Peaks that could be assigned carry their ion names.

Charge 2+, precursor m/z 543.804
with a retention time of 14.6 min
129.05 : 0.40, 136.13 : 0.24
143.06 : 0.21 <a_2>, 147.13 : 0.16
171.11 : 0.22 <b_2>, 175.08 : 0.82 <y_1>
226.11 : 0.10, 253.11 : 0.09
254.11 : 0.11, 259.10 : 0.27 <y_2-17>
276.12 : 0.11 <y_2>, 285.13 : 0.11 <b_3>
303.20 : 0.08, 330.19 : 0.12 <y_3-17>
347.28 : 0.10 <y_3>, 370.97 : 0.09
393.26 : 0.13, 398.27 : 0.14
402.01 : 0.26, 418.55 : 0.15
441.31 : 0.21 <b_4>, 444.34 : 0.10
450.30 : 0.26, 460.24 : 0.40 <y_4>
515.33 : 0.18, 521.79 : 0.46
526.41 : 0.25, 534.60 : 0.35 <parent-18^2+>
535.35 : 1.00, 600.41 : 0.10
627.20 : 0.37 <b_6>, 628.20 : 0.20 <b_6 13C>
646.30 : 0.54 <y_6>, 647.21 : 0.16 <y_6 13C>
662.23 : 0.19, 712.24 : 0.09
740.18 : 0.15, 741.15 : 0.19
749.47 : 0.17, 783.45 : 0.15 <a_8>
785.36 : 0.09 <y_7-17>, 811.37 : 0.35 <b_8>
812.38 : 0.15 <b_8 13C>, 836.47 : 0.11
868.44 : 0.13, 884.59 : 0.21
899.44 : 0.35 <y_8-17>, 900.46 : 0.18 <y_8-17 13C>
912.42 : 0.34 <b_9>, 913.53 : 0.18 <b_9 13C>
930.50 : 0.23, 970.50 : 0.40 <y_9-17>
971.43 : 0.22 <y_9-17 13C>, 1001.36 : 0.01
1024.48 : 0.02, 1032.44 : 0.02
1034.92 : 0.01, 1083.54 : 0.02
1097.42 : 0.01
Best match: VANRGEIATR (99%)
Matched intensity: 53%; Bond coverage: 7 of 9; Peptide ends: one end was not made by the enzyme

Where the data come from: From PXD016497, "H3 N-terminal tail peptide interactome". Origin (species): Xenopus laevis. Sample conditions: material: egg extract; extract: biotinylated H3.3 N-terminal tail peptide pull-down, streptavidin beads. Enzymatic digestion was performed using trypsin. Measured on Orbitrap Fusion (HCD). Fragment masses are of low resolution, good to about 0.5 m/z.